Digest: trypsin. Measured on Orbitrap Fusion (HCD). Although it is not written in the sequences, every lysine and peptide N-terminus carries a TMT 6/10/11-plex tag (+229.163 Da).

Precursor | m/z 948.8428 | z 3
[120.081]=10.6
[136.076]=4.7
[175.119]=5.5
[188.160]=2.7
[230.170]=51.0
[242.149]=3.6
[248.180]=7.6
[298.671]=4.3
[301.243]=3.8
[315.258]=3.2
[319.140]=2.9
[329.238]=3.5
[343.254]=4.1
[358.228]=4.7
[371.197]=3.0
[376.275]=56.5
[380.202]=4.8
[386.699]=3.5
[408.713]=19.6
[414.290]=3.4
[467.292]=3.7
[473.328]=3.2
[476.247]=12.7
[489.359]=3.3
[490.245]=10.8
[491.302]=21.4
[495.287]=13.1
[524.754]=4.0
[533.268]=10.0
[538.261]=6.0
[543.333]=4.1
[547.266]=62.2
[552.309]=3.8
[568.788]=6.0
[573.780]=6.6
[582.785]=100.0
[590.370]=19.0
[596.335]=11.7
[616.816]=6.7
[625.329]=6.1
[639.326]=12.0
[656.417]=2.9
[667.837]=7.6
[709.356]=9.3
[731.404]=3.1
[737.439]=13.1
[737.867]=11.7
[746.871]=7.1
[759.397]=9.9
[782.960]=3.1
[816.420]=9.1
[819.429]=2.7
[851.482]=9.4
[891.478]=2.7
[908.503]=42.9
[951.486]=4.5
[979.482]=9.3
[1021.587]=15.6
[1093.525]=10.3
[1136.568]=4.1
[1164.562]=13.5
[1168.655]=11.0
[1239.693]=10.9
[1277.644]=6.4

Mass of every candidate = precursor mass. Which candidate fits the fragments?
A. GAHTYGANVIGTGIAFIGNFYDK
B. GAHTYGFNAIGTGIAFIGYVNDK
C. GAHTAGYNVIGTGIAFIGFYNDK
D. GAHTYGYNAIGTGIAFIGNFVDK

D
Looking at matched b and y ions, we get 10 for A, 10 for B, 7 for C and 27 for D.

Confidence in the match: 99%
Identified fragments:
ion	m/z
y1	376.28
y2	491.30
y3	590.37
y4	737.44
y5	851.48
y6	908.50
y7	1021.59
y8	1168.66
y9	1239.69
b2	358.23
b3	495.29
b4	596.34
b4(2+)	298.67
b5	759.40
b5(2+)	380.20
b6	816.42
b6(2+)	408.71
b7	979.48
b7(2+)	490.25
b8	1093.53
b8(2+)	547.27
b9	1164.56
b9(2+)	582.79
b10	1277.64
b10(2+)	639.33
b11(2+)	667.84
b13(2+)	746.87
y6-NH3	891.48
b5-H2O(2+)	371.20
b8-H2O(2+)	538.26
b9-H2O(2+)	573.78
b12-H2O(2+)	709.36
b13-H2O(2+)	737.87
a3	467.29
a5	731.40
a7	951.49
a9	1136.57
int AIG	242.15
int GNF	319.14
immonium F	120.08
immonium Y	136.08
tag ion	230.17